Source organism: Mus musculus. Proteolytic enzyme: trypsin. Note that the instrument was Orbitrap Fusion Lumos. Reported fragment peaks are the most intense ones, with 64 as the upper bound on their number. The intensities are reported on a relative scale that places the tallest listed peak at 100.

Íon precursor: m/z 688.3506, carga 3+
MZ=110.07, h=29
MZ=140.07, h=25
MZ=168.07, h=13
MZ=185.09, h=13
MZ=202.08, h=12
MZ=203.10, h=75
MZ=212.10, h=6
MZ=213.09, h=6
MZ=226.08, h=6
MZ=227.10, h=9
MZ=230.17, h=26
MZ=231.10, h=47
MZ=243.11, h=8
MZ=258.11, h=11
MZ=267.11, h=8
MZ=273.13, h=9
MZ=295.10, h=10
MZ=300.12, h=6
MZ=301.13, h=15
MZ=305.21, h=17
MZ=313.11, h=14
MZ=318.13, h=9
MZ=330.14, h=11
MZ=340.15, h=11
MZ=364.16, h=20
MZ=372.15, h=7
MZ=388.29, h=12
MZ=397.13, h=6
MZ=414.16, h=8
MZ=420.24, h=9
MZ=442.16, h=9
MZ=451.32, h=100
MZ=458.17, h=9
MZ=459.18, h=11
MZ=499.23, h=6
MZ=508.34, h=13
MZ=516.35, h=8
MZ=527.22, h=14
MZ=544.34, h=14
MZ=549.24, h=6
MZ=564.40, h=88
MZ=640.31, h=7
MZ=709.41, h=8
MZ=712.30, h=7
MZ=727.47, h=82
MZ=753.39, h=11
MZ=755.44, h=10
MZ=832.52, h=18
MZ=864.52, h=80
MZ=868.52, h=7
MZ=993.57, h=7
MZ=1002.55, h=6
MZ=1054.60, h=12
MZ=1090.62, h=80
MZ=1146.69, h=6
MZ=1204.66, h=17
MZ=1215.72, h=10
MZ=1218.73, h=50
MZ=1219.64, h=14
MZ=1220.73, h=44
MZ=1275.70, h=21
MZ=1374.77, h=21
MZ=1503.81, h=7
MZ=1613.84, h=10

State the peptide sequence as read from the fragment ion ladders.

The 3+ precursor at m/z 688.3506 corresponds to a neutral mass of 2062.030 Da.

y ions: C-terminus first, starting mass water plus a proton (19.018):
y1 451.32: +432.30 = K(+304.21)
y2 564.40: +113.08 = L/I
y3 727.47: +163.07 = Y
y4 864.52: +137.05 = H
y5 993.57: +129.05 = E
y6 1090.62: +97.05 = P
y7 1204.66: +114.04 = N
y8 1275.70: +71.04 = A
y9 1374.77: +99.07 = V
y10 1503.81: +129.04 = E
Spacing between the final y ion and MH+: 559.23 = residues not identified by this step

b series, read from the N-terminus, beginning at a proton (1.007):
b2 231.10: +230.09 = possibly E + T, or M + V (order not shown)
b3 318.13: +87.03 = S

From b 318.13, y 1503.81 and the neutral mass: 242.10 = possibly N + Q (order not shown)

These singly charged ions give only part of the sequence: (230.09 Da)S(242.10 Da)EVANPEHYLK[+304.2071]. L = Leu or Ile.

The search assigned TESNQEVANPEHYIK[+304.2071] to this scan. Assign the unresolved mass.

Gap 230.09 -> TE (230.090)
Gap 242.10 -> NQ (242.102)
The whole peptide comes to 2062.029 Da, against 2062.030 measured.

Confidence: confident
Matched peaks: imm. H (110.07), internal SN (202.08), a2 (203.10), internal NP (212.10), b2-18 (213.09), internal PE (227.10), b2 (231.10), internal NQ (243.11), internal QE (258.11), internal EH (267.11), internal HY-28 (273.13), b3-18 (300.12), internal HY (301.13), tag ion (305.21), b3 (318.13), internal SNQ (330.14), internal PEH (364.16), internal NQE (372.15), b4-18 (414.16), y1 (451.32), internal ESNQ (459.18), internal PEHY (527.22), y2 (564.40), internal PEHYI (640.31), y3 (727.47), y4 (864.52), y5 (993.57), y6 (1090.62), y7 (1204.66), y8 (1275.70), y9 (1374.77), y10 (1503.81), y11-18 (1613.84)